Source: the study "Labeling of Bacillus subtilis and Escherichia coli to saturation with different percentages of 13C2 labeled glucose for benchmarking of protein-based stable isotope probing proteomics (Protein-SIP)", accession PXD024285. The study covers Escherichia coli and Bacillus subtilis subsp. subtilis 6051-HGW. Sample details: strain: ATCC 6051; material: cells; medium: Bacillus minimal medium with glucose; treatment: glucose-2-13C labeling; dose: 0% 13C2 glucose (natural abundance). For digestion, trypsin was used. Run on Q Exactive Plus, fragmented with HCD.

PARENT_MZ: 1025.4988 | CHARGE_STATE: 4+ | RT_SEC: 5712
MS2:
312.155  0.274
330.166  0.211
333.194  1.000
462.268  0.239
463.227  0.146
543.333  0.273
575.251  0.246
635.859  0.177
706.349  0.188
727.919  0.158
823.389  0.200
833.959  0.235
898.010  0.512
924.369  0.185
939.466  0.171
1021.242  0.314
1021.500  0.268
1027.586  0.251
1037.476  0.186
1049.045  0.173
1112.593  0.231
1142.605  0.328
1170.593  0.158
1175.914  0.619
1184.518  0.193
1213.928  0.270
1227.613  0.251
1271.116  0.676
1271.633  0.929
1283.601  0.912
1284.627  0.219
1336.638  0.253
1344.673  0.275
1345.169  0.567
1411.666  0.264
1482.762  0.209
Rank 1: LSEMNPDHIFVQFSDDENADKPDALKDLEKNPIWK
Confidence: almost certain, 99%
Other possibilities: none in contention
Modifications: none; Calculated monoisotopic mass: 4097.9681 Da; Matched intensity: 72%; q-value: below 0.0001; Stretches of unproven order: L1-E3, M4-N5, P6-I9, E17-D20, P22-D23, A24-L25, L28-N31, P32-I33, W34-K35
Fragment ions: 312.155 is b3-H2O, 330.166 is b3, 333.194 is y2, 463.227 is internal PDHI, 543.333 is y4, 575.251 is b5, 635.859 is y10²⁺, 706.349 is b12²⁺, 727.919 is y12²⁺, 823.389 is b14²⁺, 833.959 is y14²⁺, 898.010 is y15²⁺, 939.466 is y24³⁺, 1021.242 is precursor-NH3⁴⁺, 1021.500 is y26³⁺, 1027.586 is y8, 1037.476 is b9, 1112.593 is y19²⁺, 1142.605 is y9, 1184.518 is b10, 1227.613 is y21²⁺, 1271.116 is y22²⁺, 1283.601 is b11, 1344.673 is y23²⁺, 1345.169 is y23²⁺ isotope, 1411.666 is b12